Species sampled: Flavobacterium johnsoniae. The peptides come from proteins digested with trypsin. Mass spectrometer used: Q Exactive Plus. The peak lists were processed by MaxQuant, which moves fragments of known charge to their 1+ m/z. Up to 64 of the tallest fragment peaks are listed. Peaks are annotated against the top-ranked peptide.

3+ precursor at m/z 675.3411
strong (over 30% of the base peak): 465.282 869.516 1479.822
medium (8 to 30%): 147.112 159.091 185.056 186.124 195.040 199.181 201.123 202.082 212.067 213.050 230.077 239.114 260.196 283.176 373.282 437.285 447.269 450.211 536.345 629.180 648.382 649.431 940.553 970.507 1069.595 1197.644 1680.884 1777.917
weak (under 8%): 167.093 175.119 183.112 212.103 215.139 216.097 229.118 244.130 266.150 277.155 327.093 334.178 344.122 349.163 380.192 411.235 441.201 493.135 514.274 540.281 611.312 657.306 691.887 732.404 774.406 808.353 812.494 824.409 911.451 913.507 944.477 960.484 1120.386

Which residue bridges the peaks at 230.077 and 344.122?
The peaks are 114.045 apart, matching asparagine (N) with residue mass 114.043.

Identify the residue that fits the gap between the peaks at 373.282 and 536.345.
Peak-to-peak difference 163.063; matches tyrosine (Y), residue mass 163.063.

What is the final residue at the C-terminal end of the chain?
K, that is, lysine.

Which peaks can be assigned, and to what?
- y(1), 147.11
- y(2), 260.20
- y(3), 373.28
- y(4), 536.35
- y(5), 649.43
- y(6), 812.49
- y(7), 869.52
- y(8), 940.55
- y(9), 1069.60
- y(10), 1197.64
- y(11)^2+, 691.89
- y(12), 1479.82
- y(14), 1680.88
- b(2), 230.08
- b(3), 344.12
- y(15)-NH3, 1777.92
- b(2)-H2O, 212.07
- b(2)-NH3, 213.05
- b(3)-NH3, 327.09
- a(2), 202.08
- internal NP, 212.10
- internal YL, 277.16
- internal PK(cam), 283.18
- internal GYL, 334.18
- internal PK(cam)Q, 411.24
- internal PK(cam)QE, 540.28
- internal PK(cam)QEA, 611.31

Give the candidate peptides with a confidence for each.
DNNSNPK(cam)QEAGYLYLIK [good]